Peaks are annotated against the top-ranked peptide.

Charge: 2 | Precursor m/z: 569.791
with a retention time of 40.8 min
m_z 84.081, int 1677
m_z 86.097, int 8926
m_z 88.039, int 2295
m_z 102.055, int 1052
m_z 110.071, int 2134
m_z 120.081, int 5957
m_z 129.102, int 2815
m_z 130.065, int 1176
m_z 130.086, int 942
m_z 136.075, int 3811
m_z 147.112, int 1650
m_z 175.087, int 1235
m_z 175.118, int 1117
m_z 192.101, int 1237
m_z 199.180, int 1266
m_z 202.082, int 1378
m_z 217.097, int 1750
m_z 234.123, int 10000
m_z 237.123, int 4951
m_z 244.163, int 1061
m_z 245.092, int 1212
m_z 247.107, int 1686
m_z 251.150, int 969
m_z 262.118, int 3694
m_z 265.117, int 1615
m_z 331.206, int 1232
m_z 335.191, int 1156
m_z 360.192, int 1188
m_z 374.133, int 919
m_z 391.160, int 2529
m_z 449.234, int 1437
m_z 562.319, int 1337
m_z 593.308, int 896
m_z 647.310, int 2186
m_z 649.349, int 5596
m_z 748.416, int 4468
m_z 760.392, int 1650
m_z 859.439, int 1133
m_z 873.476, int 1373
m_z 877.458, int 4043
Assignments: y1 +K = 147.112 | y3 +TS = 335.191 | y4 +N = 449.234 | y5 +L = 562.319 | y6 +S = 649.349 | y7 +V = 748.416 | y8 +E = 877.458 | b2 +NF = 262.118 | b3 +E = 391.160 | y1-H2O = 129.102 | y1-NH3 = 130.086 | b2-NH3 = 245.092 | b3-NH3 = 374.133 | a2 = 234.123 | imm(K-NH3) = 84.081 | imm(L/I) = 86.097 | imm(E) = 102.055 | imm(F) = 120.081
Sequence: NFEVSLNTSK
Assignment confidence: 0.99
Chemical formula: C49H79N13O18

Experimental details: The sample was sourced from Maribacter sp. MAR_2009_72. Protein digestion was performed with trypsin. Spectra from Q Exactive HF, fragmentation method HCD.